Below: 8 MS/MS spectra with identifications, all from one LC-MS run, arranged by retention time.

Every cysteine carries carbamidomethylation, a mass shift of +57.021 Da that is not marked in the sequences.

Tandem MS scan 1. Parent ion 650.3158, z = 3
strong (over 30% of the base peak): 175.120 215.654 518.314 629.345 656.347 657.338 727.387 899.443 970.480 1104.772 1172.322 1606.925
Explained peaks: 899.44 y9+; 657.34 b6+; 727.39 y7+; 970.48 y10+; 656.35 y6+; 629.35 a6+; 175.12 y1+
ID: RDQGSLHGGAAGDAGSTVHR [0.90]
Modified residues: none | Intensity explained: 65% | Bond coverage: 6 of 19

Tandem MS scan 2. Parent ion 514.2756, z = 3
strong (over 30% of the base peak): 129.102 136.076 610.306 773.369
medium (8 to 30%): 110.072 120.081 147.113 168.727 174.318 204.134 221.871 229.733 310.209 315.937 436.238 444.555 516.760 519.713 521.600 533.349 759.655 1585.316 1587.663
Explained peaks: 129.10 b2++; 136.08 imm. Y; 773.37 y7+; 610.31 y6+; 110.07 imm. H; 147.11 y1+; 120.08 imm. F; 436.24 y4+
ID: KKFHNLYSSTSTK [0.90]
Modified residues: none | Intensity explained: 53% | Bond coverage: 5 of 12

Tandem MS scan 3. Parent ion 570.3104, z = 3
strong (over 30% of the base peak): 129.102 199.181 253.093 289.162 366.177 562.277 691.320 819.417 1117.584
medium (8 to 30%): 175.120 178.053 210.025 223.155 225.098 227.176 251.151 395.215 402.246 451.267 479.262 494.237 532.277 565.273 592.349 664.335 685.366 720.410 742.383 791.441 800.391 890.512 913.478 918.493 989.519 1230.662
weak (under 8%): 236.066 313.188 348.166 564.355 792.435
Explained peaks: 199.18 a2+; 253.09 int(DH); 691.32 y6+; 562.28 y5+; 366.18 int(IDH); 289.16 y3+; 819.42 y7+; 1117.58 y10+; 791.44 b7+; 479.26 b4+; 175.12 y1+; 989.52 y9+; 402.25 y4+; 918.49 y8+; 720.41 b6+; 451.27 a4+; 890.51 b8+; 1230.66 y11+; 225.10 int(DH-CO); 251.15 int(HI); 227.18 b2+; 223.16 int(HI-CO); 592.35 b5+; 494.24 int(DHIQ); 313.19 int(IQA); 564.36 a5+
ID: IIDHIQAVKECIGGR [0.99]
Modified residues: only the fixed ones | Intensity explained: 75% | Bond coverage: 11 of 14
Likely co-fragmented peptide: TRHHMMIDGEINPR, charge 3, m/z 569.61; its peaks: 395.22 b3+; 532.28 b4+; 685.37 y6+; 800.39 y7+; 913.48 y8+

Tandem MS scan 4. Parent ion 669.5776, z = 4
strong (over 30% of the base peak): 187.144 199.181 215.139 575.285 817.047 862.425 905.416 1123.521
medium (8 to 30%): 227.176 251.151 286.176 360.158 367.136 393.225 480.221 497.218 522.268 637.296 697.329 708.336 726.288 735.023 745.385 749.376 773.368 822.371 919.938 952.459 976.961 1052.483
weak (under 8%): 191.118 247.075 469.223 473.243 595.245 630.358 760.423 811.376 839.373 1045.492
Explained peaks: 199.18 a2+; 862.43 y14++; 575.29 y14+++; 817.05 y20+++; 227.18 b2+; 522.27 y4+; 976.96 y16++; 952.46 b8+; 697.33 y17+++; 637.30 y5+; 749.38 y12++; 393.23 y3+; 708.34 y6+; 367.14 int(HND); 497.22 int(MDLH); 480.22 int(DLHN); 822.37 y7+; 251.15 int(LH); 735.02 y18+++; 773.37 y19+++; 360.16 int(IMD); 919.94 y15++; 1045.49 y17++; 247.08 int(MD); 473.24 b4+
ID: LIMDLHNDPELRDKYNADEAFR [0.99]
Modified residues: none | Intensity explained: 65% | Bond coverage: 13 of 21

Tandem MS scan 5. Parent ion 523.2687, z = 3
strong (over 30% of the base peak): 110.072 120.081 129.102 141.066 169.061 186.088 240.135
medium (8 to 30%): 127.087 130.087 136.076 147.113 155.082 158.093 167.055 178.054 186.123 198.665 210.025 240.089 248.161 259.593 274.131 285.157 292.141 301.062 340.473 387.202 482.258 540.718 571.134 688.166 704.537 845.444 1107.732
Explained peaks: 120.08 imm. F; 186.09 b2+; 169.06 b2-NH3+; 129.10 y1-H2O+; 110.07 imm. H; 248.16 y2+; 136.08 imm. Y; 147.11 y1+; 845.44 y7+; 285.16 b3+; 130.09 y1-NH3+; 292.14 int(GPH); 158.09 a2+; 127.09 int(GP-CO); 155.08 int(GP); 482.26 y4+
ID: ANVFGPHSLYSFTK [0.90]
Modified residues: none | Intensity explained: 61% | Bond coverage: 6 of 13

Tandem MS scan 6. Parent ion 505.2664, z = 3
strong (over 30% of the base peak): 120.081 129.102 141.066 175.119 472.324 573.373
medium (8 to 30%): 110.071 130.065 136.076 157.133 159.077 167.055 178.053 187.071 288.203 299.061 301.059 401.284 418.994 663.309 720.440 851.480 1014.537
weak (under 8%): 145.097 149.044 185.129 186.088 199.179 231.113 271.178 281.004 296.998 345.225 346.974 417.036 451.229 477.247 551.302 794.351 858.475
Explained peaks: 120.08 imm. F; 573.37 y5+; 472.32 y4+; 175.12 y1+; 136.08 imm. Y; 159.08 a2+; 288.20 y2+; 401.28 y3+; 851.48 y7+; 720.44 y6+; 1014.54 y8+; 187.07 b2+; 663.31 b6+; 157.13 int(AL-CO); 794.35 b7+; 186.09 int(GQ); 185.13 int(AL); 271.18 y2-NH3+; 477.25 int(GQKY)
ID: ADGQKYMFTALIR [0.99]
Modified residues: none | Intensity explained: 64% | Bond coverage: 9 of 12

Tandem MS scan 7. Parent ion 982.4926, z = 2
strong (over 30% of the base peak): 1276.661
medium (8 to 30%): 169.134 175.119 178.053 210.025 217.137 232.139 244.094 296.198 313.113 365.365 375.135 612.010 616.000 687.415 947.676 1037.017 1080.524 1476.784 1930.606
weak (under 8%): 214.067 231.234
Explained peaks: 1276.66 y12+; 175.12 y1+; 217.14 a2+; 1080.52 y10+; 1476.78 y14+; 232.14 y2+; 687.42 y7+; 244.09 int(DQ); 375.14 int(MDQ)
ID: LMDQSLPVYDDVVTGVGR [0.90]
Modified residues: none | Intensity explained: 59% | Bond coverage: 6 of 17

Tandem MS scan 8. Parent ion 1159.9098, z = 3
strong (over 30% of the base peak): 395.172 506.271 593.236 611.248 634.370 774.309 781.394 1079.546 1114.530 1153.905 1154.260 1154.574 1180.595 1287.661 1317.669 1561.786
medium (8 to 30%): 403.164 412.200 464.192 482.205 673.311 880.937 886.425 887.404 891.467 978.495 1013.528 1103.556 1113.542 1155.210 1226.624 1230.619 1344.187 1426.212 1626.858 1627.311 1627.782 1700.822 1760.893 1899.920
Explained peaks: 1561.79 y13+; 506.27 y4+; 1180.60 y10+; 395.17 b3-NH3+; 774.31 b6-NH3+; 634.37 y5+; 611.25 b5-NH3+; 1317.67 y11+; 1153.91 prec-H2O+++; 1114.53 b9-NH3+; 1079.55 y9+; 1287.66 y22++; 781.39 y13++; 1700.82 b14-NH3+; 412.20 b3+; 482.21 b4-NH3+; 978.50 y8+; 1226.62 b10-H2O+; 1760.89 y15+; 880.94 y15++; 403.16 int(WSE); 1344.19 y23++; 1899.92 b16-NH3+; 1113.54 b9-H2O+; 887.40 b7-NH3+; 886.43 b7-H2O+; 891.47 y7+; 1230.62 y21++
ID: QPWSEYINLLTKEDAQPFHTTSQEKPAYR [0.90]
Modified residues: none | Intensity explained: 72% | Bond coverage: 13 of 28

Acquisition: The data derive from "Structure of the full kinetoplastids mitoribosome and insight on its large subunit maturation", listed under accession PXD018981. The study covers Leishmania tarentolae and Trypanosoma cruzi cruzi. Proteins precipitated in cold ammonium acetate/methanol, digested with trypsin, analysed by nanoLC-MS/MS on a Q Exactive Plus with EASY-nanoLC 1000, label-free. The peptides come from proteins digested with trypsin.